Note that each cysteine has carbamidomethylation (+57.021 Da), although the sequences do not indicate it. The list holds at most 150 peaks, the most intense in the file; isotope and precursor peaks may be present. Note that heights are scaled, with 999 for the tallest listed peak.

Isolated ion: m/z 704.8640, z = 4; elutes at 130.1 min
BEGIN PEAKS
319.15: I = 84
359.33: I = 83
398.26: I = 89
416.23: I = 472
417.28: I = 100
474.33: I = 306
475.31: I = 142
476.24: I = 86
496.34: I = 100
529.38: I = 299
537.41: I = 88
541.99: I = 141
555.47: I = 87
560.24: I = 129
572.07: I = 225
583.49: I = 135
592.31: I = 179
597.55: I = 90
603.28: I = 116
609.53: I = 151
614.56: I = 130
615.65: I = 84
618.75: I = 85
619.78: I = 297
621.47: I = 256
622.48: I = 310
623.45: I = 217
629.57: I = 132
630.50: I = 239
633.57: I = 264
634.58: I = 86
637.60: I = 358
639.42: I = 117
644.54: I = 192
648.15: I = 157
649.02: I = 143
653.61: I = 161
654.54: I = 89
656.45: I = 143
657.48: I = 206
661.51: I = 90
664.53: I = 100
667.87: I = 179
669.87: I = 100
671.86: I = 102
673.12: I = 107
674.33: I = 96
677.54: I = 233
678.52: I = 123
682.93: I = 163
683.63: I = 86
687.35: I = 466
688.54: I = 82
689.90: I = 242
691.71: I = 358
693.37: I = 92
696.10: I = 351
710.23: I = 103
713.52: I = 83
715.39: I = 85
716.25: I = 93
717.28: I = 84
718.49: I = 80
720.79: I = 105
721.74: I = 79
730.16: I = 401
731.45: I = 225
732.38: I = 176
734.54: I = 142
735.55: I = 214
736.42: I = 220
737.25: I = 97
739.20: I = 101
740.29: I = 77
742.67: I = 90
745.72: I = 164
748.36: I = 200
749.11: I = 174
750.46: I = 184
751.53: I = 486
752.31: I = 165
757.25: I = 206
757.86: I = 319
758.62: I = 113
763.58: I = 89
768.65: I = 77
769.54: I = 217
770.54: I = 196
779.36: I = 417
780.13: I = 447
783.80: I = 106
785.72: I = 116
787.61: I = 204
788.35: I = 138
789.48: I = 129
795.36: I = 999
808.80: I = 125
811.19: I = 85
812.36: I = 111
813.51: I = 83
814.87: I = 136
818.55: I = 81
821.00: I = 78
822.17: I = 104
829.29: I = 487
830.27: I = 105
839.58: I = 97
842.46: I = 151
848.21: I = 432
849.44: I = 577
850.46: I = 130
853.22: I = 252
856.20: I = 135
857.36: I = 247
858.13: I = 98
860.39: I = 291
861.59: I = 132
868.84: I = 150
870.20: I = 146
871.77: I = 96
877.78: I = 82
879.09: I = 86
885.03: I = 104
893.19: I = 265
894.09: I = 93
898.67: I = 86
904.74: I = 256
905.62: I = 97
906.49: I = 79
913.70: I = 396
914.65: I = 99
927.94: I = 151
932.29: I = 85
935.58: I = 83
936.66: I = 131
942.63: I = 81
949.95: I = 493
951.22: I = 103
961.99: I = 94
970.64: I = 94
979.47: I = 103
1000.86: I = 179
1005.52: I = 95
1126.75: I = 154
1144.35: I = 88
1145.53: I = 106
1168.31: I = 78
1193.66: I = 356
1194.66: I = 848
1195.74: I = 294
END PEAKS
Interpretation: EIANQVLDTKAETVEALMETTLPN(deam)GK (0.70)
Ions assigned: {"319.15": "y(3)", "416.23": "y(4)", "417.28": "y(4)+i", "529.38": "y(5)", "630.50": "y(6)", "731.45": "y(7)", "768.65": "b(7)", "860.39": "y(8)", "913.70": "b(17)^2"}

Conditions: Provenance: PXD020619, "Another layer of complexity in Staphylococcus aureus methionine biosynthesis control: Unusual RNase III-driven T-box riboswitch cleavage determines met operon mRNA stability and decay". The analysed material came from Staphylococcus aureus subsp. aureus str. Newman. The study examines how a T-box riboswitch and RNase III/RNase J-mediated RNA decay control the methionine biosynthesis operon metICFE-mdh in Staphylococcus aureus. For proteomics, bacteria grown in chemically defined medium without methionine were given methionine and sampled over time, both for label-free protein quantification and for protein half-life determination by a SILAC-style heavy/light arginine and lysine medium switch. Conditions of this sample: strain: Newman; material: cells; medium: chemically defined medium without methionine; treatment: methionine addition after methionine deprivation; dose: 10 mM methionine; time: 240 min after methionine addition; method: Orbitrap Elite, label-free. Digestion enzyme: trypsin. The peptide ions were fragmented by CID. Fragment tolerance: 0.5 m/z.